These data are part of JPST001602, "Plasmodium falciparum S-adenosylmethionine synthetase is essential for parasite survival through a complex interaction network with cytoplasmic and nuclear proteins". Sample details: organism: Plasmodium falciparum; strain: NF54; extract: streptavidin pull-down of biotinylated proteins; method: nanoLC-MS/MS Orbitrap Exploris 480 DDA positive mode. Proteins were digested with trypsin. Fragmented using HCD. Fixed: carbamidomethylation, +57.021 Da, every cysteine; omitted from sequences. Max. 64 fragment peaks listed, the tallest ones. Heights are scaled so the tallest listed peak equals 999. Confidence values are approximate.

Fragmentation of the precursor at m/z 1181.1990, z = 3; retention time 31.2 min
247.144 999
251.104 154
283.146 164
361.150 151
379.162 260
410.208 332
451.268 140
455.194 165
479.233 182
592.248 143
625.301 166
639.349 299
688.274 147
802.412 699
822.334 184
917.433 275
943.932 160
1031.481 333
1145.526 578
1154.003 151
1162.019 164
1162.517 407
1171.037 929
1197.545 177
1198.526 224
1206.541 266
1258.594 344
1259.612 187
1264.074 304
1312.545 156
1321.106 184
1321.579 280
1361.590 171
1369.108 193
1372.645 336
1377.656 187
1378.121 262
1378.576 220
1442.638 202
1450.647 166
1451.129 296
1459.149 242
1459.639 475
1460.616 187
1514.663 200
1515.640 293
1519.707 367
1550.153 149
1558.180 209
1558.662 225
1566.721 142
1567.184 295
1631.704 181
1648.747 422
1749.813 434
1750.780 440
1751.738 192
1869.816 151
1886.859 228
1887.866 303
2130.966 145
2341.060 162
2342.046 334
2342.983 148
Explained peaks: 451.268 is y3, 639.349 is y5, 802.412 is y6, 917.433 is y7, 1031.481 is y8, 1145.526 is y9, 1258.594 is y10, 1372.645 is y11, 1519.707 is y12, 1648.747 is y13, 1749.813 is y14, 1886.859 is y15, 943.932 is y15²⁺, 2341.060 is y19, 1171.037 is y19²⁺, 1206.541 is y20²⁺, 1459.149 is y24²⁺, 247.144 is b2, 410.208 is b3, 625.301 is b5, 1869.816 is y15-NH3, 1162.019 is y19-H2O²⁺, 1162.517 is y19-NH3²⁺, 1197.545 is y20-H2O²⁺, 1369.108 is y23-NH3²⁺, 1450.647 is y24-NH3²⁺, 1514.663 is y25-NH3²⁺, 1558.180 is y26-NH3²⁺, 479.233 is b4-H2O, 1361.590 is b23-H2O²⁺, 251.104 is YS internal, 361.150 is YSQ-H2O internal, 379.162 is YSQ internal, 592.248 is PNNEH internal, 1459.639 is y24²⁺ M+1, 1887.866 is y15 M+1, 2342.046 is y19 M+1
Peptide matches:
1. VFYSQYNNNAPNNEHTEFNLNNDYSTYIR (confident, 99%)
Modified residues: none
Molecular formula: C156H217N43O53
Calculated mass: 3540.5607 Da
Mass error: +4.1 ppm
Share of listed intensity explained: 67%
Backbone bonds with an ion: 17 of 28
Observed mass: 3540.575 Da